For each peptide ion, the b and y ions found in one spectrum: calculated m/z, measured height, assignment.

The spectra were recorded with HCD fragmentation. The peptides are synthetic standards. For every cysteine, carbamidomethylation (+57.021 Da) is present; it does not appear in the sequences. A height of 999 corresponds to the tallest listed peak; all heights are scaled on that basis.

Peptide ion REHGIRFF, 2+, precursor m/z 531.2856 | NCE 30
166.086	100	y1
286.151	250	b2
313.155	190	y2
375.212	999	b6²⁺
388.714	120	y6²⁺
423.210	90	b3
448.746	360	b7²⁺
453.235	150	y7²⁺
480.231	80	b4
593.315	210	b5
639.361	170	y5
776.420	400	y6
905.463	230	y7

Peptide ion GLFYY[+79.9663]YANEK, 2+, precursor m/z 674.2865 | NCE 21
147.113	10	y1
171.113	60	b2
276.155	20	y2
318.181	180	b3
390.198	40	y3
461.235	30	y4
481.245	30	b4
515.700	90	y7²⁺
589.234	999	y8²⁺
624.299	100	y5
645.776	20	y9²⁺
724.274	40	b5
867.328	200	y6
958.375	20	b7
1030.392	330	y7
1177.460	100	y8

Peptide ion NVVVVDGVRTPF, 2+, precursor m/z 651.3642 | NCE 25
166.086	749	y1
214.119	609	b2
263.139	220	y2
313.187	749	b3
364.187	70	y3
412.255	380	b4
511.324	110	b5
520.288	160	y4
626.351	50	b6
676.378	370	y6
791.405	639	y7
890.473	849	y8
938.542	60	b9
989.541	999	y9
1039.589	140	b10
1088.610	659	y10

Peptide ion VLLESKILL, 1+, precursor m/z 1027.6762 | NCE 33
213.160	779	b2
245.186	30	y2
326.244	500	b3
455.286	370	b4
486.365	100	y4
542.318	220	b5
573.397	90	y5
670.413	350	b6
702.440	30	y6
783.497	999	b7
896.582	310	b8

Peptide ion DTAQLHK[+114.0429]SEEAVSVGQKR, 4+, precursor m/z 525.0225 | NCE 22
217.082	160	b2
288.119	10	b3
337.701	20	y6²⁺
387.235	20	y7²⁺
416.178	20	b4
422.754	10	y8²⁺
454.733	20	b7²⁺
477.923	30	y12³⁺
487.275	40	y9²⁺
488.294	40	y4
498.249	20	b8²⁺
523.609	80	y13³⁺
551.796	30	y10²⁺
561.304	160	y14³⁺
562.770	10	b9²⁺
587.362	10	y5
595.312	40	y11²⁺
603.990	160	y15³⁺
627.669	999	y16³⁺
661.352	40	y17³⁺
662.810	10	b11²⁺
666.321	10	b6
674.394	30	y6
716.381	10	y12²⁺

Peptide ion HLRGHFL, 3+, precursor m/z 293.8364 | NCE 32
132.102	300	y1
204.129	50	b3²⁺
232.640	90	b4²⁺
251.150	240	b2
279.170	220	y2
301.169	999	b5²⁺
315.180	30	y5²⁺
371.722	20	y6²⁺
374.704	30	b6²⁺
407.251	100	b3
464.273	470	b4
601.332	350	b5
629.352	110	y5

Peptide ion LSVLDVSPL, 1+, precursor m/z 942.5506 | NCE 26
201.123	50	b2
229.155	639	y2
300.192	320	b3
316.187	380	y3
413.276	210	b4
528.303	849	b5
530.282	60	y5
627.371	689	b6
643.366	110	y6
714.403	999	b7
742.435	30	y7
811.456	80	b8